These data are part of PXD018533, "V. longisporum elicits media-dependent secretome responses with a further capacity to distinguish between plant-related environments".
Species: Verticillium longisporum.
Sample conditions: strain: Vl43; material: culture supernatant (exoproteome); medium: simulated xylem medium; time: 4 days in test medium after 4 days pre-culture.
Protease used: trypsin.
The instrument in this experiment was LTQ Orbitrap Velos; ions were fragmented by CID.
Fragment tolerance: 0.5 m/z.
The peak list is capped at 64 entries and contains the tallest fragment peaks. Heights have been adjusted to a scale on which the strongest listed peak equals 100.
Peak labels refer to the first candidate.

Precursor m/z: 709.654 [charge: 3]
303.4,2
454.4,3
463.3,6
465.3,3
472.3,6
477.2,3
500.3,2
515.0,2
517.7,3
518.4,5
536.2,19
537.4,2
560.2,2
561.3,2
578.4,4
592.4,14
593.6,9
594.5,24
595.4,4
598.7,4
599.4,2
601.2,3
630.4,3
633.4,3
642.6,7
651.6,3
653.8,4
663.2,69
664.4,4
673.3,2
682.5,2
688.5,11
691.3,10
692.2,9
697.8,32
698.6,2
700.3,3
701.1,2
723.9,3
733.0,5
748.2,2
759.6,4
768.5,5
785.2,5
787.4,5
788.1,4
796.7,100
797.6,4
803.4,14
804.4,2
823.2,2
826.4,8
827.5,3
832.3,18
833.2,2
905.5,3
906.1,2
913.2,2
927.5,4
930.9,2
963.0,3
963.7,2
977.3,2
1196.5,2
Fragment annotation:
  463.3 y3
  592.4 y4
  826.4 y6
  927.5 y7
  663.2 y11(2+)
  796.7 y14(2+)
  832.3 y15(2+)
  905.5 y16(2+)
  963.0 y17(2+)
  465.3 b4
  536.2 b5
  633.4 b6
  803.4 b8
  733.0 b14(2+)
  768.5 b15(2+)
  537.4 b5 iso1
  804.4 b8 iso1
  827.5 y6 iso1
Potential peptides:
  SDDM(ox)APAVKPATTYAEC(cam)QR	high
Modified residues: oxidation on M4 and carbamidomethylation on C17 | Matched intensity: 57% | Neutral mass: 2125.940 Da | Residues the ladder does not order: S1-D2, A7-V8, K9-T12, C17-R19